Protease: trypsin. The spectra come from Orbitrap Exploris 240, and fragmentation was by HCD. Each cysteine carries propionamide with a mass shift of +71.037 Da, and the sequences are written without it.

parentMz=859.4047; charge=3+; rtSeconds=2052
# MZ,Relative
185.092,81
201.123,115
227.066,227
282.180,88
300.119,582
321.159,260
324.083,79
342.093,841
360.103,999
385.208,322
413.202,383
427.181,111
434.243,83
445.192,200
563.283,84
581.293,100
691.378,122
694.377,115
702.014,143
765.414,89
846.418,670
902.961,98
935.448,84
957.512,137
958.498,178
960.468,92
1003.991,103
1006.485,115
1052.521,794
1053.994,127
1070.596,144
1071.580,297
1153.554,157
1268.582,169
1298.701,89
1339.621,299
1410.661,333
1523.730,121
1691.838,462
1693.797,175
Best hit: EDDLPSDLPALAADFAEDKEICK
Confidence: firm
Could also be: none found
Molecular formula: C111H174N26O42S | Theoretical neutral mass: 2575.2000 Da | Precursor mass error: -3.0 ppm | Intensity explained: 76% | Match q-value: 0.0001 | Residues whose order the peaks leave open: E1-D3, P9-A10, E17-D18, C22-K23
Assigned peaks:
- b(3)+, 360.103
- b(3)-H2O+, 342.093
- y(19)++, 1052.521
- y(15)++, 846.418
- int. PSD, 300.119
- y(15)+, 1691.838
- int. DLPS, 413.202
- y(12)+, 1410.661
- y(11)+, 1339.621
- y(2)+, 321.159
- b(2)-H2O+, 227.066
- y(10)+, 1268.582
- y(9)+, 1153.554
- y(5)+, 691.378
- y(13)+, 1523.730
- y(8)+, 1006.485
- y(18)++, 1003.991
- int. PSDLPA, 581.293
- y(16)++, 902.961
- y(17)++, 960.468
- int. LPA, 282.180
- y(4)+, 563.283
- y(7)+, 935.448
- y(3)+, 434.243
- int. PS, 185.092